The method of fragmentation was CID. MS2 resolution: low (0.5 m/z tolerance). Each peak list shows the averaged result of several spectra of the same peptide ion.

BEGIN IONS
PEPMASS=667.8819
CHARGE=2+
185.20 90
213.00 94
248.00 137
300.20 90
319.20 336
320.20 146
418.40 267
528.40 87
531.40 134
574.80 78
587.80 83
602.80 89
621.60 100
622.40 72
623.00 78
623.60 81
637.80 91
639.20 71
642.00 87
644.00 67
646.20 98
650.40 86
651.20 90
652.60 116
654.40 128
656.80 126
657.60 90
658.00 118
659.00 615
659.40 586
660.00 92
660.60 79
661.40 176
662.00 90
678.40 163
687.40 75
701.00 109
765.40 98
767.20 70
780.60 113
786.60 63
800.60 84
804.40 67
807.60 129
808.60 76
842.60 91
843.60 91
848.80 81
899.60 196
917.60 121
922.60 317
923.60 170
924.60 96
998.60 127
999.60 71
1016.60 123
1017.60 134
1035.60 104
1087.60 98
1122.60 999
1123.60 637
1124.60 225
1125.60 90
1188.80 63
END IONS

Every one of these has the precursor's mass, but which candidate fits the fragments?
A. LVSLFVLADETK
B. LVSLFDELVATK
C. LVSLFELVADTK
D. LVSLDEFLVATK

It's D: LVSLDEFLVATK. For the b and y ions, the match counts are 10 for A, 15 for B, 9 for C and 18 for D.

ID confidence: very high
Matched peaks:
- y(10), 1122.60
- y(10)+i, 1123.60
- parent-H2O^2, 659.00
- y(3), 319.20
- y(8), 922.60
- y(4), 418.40
- b(8)-H2O, 899.60
- y(6)-NH3, 661.40
- y(8)+i, 923.60
- y(6), 678.40
- y(2), 248.00
- y(5), 531.40
- y(9)-H2O, 1017.60
- y(7), 807.60
- b(9)-H2O, 998.60
- b(9), 1016.60
- b(8), 917.60
- y(9), 1035.60
- b(10), 1087.60
- b(2), 213.00
- b(3), 300.20
- a(2), 185.20
- b(5), 528.40
- y(7)+i, 808.60
- b(6)-H2O, 639.20
- b(9)-H2O+i, 999.60
- b(7), 804.40
- b(7)-H2O, 786.60
- b(11), 1188.80